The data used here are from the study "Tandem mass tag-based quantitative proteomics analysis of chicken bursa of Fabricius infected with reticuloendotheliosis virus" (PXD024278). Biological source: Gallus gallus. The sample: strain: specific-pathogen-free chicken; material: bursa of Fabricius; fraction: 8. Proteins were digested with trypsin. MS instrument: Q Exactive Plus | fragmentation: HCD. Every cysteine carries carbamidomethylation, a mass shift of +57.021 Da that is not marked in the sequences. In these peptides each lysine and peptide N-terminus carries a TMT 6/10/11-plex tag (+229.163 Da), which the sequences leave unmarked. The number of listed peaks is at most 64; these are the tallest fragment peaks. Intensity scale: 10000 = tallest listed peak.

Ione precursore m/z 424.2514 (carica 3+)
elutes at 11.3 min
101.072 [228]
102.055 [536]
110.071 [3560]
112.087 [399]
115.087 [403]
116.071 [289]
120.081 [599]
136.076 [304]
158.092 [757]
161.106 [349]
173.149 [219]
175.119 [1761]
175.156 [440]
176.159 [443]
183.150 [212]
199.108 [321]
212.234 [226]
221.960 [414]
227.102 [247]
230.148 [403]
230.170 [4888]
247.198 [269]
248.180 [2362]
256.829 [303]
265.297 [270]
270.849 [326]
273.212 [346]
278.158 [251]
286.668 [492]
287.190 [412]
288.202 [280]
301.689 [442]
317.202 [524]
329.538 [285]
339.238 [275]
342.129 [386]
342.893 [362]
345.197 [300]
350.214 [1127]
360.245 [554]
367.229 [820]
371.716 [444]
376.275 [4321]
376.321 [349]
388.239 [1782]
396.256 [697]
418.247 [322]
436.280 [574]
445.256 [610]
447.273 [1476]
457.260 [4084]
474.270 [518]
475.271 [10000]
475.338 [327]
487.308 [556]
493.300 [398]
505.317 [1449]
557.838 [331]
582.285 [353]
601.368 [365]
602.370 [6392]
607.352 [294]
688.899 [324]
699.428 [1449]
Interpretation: SASPPPEK
How sure: 99%
Mods: only the fixed ones
Chemical formula: C51[13C]8H97N11[15N]2O17
Error: -0.8 ppm
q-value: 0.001
Observed mass: 1269.732 Da
Fragment assignments: 475.271 = b3, 602.370 = y3, 230.170 = whole tag, 376.275 = y1, 457.260 = b3-H2O, 388.239 = b2, 447.273 = a3, 505.317 = y2, 699.428 = y4, 350.214 = y4 2+, 487.308 = y2-H2O, 360.245 = a2, 102.055 = Imm-E, 317.202 = b1, 301.689 = y3 2+, 418.247 = precursor-H2O 3+, 199.108 = int. PE-CO, 227.102 = int. PE